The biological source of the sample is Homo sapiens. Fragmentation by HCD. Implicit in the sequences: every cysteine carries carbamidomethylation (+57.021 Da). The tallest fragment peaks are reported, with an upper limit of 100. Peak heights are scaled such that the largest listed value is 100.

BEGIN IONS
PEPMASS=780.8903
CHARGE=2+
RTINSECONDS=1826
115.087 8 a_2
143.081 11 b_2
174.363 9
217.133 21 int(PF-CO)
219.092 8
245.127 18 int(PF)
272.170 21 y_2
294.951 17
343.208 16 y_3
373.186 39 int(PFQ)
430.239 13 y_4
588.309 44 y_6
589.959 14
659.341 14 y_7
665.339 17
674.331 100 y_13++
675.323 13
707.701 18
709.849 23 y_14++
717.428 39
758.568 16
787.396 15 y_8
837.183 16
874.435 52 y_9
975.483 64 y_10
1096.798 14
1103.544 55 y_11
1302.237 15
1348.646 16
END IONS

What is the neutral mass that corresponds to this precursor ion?
Evaluating 2 × (m/z − 1.00728) gives 1559.766 Da.

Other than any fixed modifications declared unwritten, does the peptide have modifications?
No reportable modification.

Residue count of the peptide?
A total of 16 residues.

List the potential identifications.
* AAAPFQTSQASASAPR [near certain, 99%]

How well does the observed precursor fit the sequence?
Since the calculated m/z is 780.8919, the error works out to -2.0 ppm.